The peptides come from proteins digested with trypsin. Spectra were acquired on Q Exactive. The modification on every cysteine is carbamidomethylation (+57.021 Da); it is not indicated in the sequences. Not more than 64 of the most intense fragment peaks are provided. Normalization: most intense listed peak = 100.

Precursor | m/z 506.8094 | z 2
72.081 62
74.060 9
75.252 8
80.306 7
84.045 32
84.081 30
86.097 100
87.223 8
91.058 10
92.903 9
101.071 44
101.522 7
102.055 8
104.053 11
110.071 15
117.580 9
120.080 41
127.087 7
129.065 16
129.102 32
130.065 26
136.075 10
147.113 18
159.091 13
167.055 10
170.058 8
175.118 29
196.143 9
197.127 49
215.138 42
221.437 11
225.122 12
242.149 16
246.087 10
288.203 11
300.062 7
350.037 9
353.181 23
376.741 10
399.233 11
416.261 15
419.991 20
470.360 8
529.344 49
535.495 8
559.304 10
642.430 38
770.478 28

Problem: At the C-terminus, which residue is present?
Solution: Arginine (R)

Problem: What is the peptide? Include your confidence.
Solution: EIQILQLR
How sure: high, 99%

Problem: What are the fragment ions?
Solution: 84.05 [E-H2O immonium], 86.10 [L/I immonium], 101.07 [Q immonium], 102.06 [a_1], 175.12 [y_1], 215.14 [a_2], 225.12 [b_2-H2O], 288.20 [y_2], 353.18 [b_3-H2O], 399.23 [y_3-NH3], 416.26 [y_3], 529.34 [y_4], 642.43 [y_5], 770.48 [y_6]